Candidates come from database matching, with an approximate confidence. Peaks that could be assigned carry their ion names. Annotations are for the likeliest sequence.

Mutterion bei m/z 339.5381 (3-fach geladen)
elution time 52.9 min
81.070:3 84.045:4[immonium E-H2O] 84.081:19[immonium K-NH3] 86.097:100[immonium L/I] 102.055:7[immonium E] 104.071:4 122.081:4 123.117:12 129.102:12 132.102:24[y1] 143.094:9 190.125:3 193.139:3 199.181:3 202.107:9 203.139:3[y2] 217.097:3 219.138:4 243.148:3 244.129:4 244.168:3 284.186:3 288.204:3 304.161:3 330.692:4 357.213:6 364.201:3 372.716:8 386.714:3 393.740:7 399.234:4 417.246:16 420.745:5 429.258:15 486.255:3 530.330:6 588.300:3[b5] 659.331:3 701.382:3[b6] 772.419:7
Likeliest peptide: KEDSKLIAL (firm, 99%)
Chemical formula: C45H81N11O15; Theoretical neutral mass: 1015.5914 Da; Precursor mass error: +1.1 ppm; Share of listed intensity explained: 48%; Bond coverage: 4 of 8; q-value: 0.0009; Order taken from the database: K1-K5

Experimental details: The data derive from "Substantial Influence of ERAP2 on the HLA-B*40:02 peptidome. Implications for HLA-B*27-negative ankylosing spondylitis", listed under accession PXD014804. Source species: Homo sapiens. Sample details: strain: HMy2.C1R transfected with HLA-B*40:02; material: B lymphoblastoid cells; extract: HLA class I-bound peptides (W6/32 immunoaffinity, acid elution). A protease was not used on the sample before the peptides were measured. The mass spectrometer used was Q Exactive, with HCD as the fragmentation method.